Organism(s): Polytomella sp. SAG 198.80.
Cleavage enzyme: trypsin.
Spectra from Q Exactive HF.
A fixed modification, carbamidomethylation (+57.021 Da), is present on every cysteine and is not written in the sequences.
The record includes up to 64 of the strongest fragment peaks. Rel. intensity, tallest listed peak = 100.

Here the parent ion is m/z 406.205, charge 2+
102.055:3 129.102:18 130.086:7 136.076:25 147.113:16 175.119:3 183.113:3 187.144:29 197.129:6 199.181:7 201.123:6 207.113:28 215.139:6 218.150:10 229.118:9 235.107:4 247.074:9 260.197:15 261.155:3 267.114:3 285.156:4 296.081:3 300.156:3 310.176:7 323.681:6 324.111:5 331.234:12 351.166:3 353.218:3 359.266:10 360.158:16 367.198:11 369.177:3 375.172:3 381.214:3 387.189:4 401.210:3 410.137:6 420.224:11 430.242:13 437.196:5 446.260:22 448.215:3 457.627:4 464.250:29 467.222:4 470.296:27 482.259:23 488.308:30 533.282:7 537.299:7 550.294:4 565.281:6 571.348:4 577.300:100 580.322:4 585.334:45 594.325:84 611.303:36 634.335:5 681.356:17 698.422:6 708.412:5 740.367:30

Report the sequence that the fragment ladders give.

The precursor at m/z 406.205, charge 2+, has a neutral mass of 810.395 Da.

y series, read from the C-terminus, starting from water plus a proton (19.018):
y1 147.113: +128.095 = K
y2 218.150: +71.037 = A
y3 331.234: +113.084 = L/I
y4 446.260: +115.026 = D
y5 577.300: +131.040 = M
y6 740.367: +163.067 = Y
The gap from the last y ion to the whole peptide (MH+) is 71.04, which corresponds to A

We match the spectrum to AYMDLAK, calculated mass 810.395 Da. The ladders do not distinguish L from I.

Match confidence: 99%
Assigned peaks:
ion	m/z
y(1)-H2O	129.102
y(1)-NH3	130.086
imm. Y	136.076
y(1)	147.113
y(2)-NH3	201.123
a(2)	207.113
y(2)	218.150
b(2)	235.107
int DLA	300.156
y(3)	331.234
int MDL	360.158
int YMD	410.137
y(4)	446.260
y(5)	577.300
y(6)	740.367